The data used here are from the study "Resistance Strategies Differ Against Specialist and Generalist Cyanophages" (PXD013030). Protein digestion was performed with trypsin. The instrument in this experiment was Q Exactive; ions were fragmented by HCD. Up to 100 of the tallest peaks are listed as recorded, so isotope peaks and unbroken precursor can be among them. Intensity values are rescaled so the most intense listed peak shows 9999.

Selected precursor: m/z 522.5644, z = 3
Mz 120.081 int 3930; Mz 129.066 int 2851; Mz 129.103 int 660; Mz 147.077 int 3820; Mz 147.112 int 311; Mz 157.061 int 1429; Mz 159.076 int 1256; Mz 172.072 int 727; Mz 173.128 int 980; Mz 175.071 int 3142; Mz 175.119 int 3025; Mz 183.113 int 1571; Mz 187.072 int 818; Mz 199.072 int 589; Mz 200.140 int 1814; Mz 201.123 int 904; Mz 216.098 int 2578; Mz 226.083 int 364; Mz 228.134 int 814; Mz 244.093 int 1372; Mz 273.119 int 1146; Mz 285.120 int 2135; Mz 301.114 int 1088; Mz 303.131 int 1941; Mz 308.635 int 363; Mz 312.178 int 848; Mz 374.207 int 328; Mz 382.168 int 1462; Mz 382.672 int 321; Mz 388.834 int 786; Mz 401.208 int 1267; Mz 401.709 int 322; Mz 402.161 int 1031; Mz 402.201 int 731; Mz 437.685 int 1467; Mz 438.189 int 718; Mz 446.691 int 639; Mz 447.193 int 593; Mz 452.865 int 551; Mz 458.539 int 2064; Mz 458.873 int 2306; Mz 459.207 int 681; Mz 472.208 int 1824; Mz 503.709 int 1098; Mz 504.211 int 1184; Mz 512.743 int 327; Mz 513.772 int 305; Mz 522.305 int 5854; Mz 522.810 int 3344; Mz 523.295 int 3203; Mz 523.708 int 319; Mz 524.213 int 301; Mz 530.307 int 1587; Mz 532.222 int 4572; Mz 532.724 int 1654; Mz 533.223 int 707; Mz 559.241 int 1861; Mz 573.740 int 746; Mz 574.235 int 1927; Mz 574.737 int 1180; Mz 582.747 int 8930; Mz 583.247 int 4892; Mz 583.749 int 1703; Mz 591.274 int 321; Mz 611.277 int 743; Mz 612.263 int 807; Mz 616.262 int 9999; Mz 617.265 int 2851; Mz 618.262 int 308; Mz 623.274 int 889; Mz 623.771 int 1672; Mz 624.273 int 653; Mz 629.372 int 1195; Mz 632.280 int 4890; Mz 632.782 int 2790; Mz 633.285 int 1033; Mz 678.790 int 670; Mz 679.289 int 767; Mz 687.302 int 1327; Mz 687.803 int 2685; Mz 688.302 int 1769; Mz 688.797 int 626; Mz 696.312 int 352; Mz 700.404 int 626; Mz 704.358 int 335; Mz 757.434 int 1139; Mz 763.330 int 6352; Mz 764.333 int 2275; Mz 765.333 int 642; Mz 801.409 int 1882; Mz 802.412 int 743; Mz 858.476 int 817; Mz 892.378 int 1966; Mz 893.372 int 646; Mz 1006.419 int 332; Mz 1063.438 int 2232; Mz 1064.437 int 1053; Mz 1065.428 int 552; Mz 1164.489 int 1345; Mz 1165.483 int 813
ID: SSQVTGNEFGSC(cam)HR - near certain, 99%
Modified residues: carbamidomethylation on C12
Chemical formula: C62H96N22O24S
Monoisotopic mass: 1564.6689 Da
Matched intensity: 75%
Bond coverage: 12 of 13
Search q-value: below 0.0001
Precursor neutral mass: 1564.671 Da
Fragment matches: 120.081: imm(F), 147.077: a2, 157.061: b2-H2O, 159.076: TG internal, 172.072: GN internal, 173.128: VT-CO internal, 175.071: b2, 175.119: y1, 183.113: VT-H2O internal, 200.140: QV-CO internal, 201.123: VT internal, 216.098: SQ internal, 226.083: NE-H2O internal, 228.134: QV internal, 244.093: NE internal, 273.119: TGN internal, 285.120: b3-H2O, 301.114: GNE internal, 303.131: b3, 308.635: y5^2, 312.178: y2, 382.168: y6^2, 382.672: y6^2+i, 402.161: TGNE internal, 402.201: b4, 437.685: y7-H2O^2, 438.189: y7-H2O^2+i, 446.691: y7^2, 447.193: y7^2+i, 472.208: y3, 503.709: y8^2, 504.211: y8^2+i, 532.222: y9^2, 532.724: y9^2+i, 533.223: y9^2+2i, 559.241: y4, 573.740: y10-H2O^2, 574.235: y10-NH3^2, 574.737: y10-NH3^2+i, 582.747: y10^2, 583.247: y10^2+i, 583.749: y10^2+2i, 616.262: y5, 617.265: y5+i, 623.274: y11-H2O^2, 623.771: y11-NH3^2, 624.273: y11-NH3^2+i, 632.280: y11^2, 632.782: y11^2+i, 633.285: y11^2+2i, 687.302: y12-H2O^2, 687.803: y12-NH3^2, 688.302: y12-NH3^2+i, 696.312: y12^2, 763.330: y6, 764.333: y6+i, 765.333: y6+2i, 892.378: y7, 1006.419: y8, 1063.438: y9, 1064.437: y9+i, 1164.489: y10, 1165.483: y10+i